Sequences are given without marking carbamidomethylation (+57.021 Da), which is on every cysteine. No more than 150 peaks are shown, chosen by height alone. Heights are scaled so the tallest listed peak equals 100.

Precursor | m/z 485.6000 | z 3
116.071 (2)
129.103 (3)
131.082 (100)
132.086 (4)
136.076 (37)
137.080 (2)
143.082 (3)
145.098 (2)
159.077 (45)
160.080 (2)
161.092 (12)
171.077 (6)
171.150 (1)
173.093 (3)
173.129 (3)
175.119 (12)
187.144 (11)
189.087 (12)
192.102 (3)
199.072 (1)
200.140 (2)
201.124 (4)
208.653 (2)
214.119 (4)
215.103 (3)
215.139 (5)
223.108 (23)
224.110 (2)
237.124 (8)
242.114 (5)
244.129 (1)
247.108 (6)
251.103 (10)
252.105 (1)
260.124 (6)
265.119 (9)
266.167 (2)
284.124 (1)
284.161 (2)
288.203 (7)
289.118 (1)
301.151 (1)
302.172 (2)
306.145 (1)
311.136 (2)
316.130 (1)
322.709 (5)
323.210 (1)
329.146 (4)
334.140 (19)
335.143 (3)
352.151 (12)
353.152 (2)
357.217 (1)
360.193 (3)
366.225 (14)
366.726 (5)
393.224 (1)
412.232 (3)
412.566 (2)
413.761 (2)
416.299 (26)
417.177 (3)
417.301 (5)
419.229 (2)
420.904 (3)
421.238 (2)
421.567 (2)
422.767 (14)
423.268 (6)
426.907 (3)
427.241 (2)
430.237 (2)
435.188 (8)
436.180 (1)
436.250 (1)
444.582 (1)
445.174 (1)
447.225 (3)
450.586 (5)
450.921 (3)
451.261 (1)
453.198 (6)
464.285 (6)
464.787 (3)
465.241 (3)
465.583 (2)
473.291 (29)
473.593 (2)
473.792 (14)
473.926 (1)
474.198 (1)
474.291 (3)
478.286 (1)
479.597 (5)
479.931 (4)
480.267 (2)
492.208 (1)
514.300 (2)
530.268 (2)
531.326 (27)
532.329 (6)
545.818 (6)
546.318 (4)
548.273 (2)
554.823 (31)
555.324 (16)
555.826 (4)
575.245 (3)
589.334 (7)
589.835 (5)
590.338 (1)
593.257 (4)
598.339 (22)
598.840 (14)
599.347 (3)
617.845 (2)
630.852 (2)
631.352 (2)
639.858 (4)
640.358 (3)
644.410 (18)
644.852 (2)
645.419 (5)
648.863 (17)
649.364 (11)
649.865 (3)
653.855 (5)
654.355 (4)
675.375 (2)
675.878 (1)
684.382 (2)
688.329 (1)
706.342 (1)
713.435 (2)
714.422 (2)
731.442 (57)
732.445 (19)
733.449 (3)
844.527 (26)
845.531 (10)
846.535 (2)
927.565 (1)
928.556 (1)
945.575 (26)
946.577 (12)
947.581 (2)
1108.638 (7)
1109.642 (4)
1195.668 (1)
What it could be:
* SATSYTLSLDKLR | secure
Modified residues: none; Precursor mass error: +0.4 ppm; Intensity explained: 89%; Bond coverage: 12 of 12; Observed mass: 1453.778 Da; Order not fixed by the main ion series: none
Annotated peaks:
ion	m/z
a2	131.082
y6	731.442
b2	159.077
Imm-Y	136.076
y9²⁺	554.823
y8²⁺	473.291
y4	531.326
y3	416.299
y7	844.527
y8	945.575
internal SY-CO	223.108
y10²⁺	598.339
y6 iso1	732.445
internal TSY-H2O	334.140
y5	644.410
y11²⁺	648.863
y9²⁺ iso1	555.324
y7²⁺	422.767
y6²⁺	366.225
y10²⁺ iso1	598.840
y8²⁺ iso1	473.792
internal TS-CO	161.092
internal TS	189.087
y1	175.119
internal TSY	352.151
y8 iso1	946.577
internal TL-CO	187.144
y11²⁺ iso1	649.364
y7 iso1	845.531
internal SY	251.103
internal YT	265.119
internal YT-CO	237.124
y2	288.203
y10-H2O²⁺	589.334
y9	1108.638
y4 iso1	532.329
b3	260.124
y9-H2O²⁺	545.818
y7²⁺ iso1	423.268
y8-H2O²⁺	464.285
internal YT-H2O	247.108
internal TS-H2O	171.077
internal TSYT	453.198
y3 iso1	417.301
b3-H2O	242.114
prec-H2O³⁺	479.597
y6²⁺ iso1	366.726
internal TL	215.139
y5 iso1	645.419
y5²⁺	322.709
y10-H2O²⁺ iso1	589.835
y11-H2O²⁺	639.858
a2 iso1	132.086
y9 iso1	1109.642
prec-H2O³⁺ iso1	479.931
y9²⁺ iso2	555.826
b6-H2O	593.257
b4-H2O	329.146
y9-H2O²⁺ iso1	546.318
internal LS	201.124
internal LS-CO	173.129
y10²⁺ iso2	599.347
internal AT	173.093
y11-H2O²⁺ iso1	640.358
internal TSY-H2O iso1	335.143
y8-H2O²⁺ iso1	464.787
y6 iso2	733.449
y11²⁺ iso2	649.865
y8²⁺ iso2	474.291
internal SY-CO iso1	224.110
y6-NH3	714.422
y8 iso2	947.581
y6-H2O	713.435
y4²⁺	266.167
b2 iso1	160.080
Imm-Y iso1	137.080
y3-NH3²⁺	200.140
internal TLS	302.172
y12²⁺	684.382
internal AT-CO	145.098
internal TSY iso1	353.152
y12-H2O²⁺	675.375
y4-NH3	514.300
y7 iso2	846.535
y3²⁺	208.653
internal TLS-H2O	284.161
prec-H2O³⁺ iso2	480.267
y7-H2O²⁺	413.761
b5-H2O	492.208
y6-H2O²⁺	357.217
b7-H2O	706.342
internal DK	244.129
y12-H2O²⁺ iso1	675.878
y10	1195.668
y8-NH3	928.556
y5²⁺ iso1	323.210
y8-H2O	927.565
y10-H2O²⁺ iso2	590.338
internal SY iso1	252.105

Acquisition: The sample: run type: standard. Dissociation method: HCD. Sample: chemically synthesised peptides.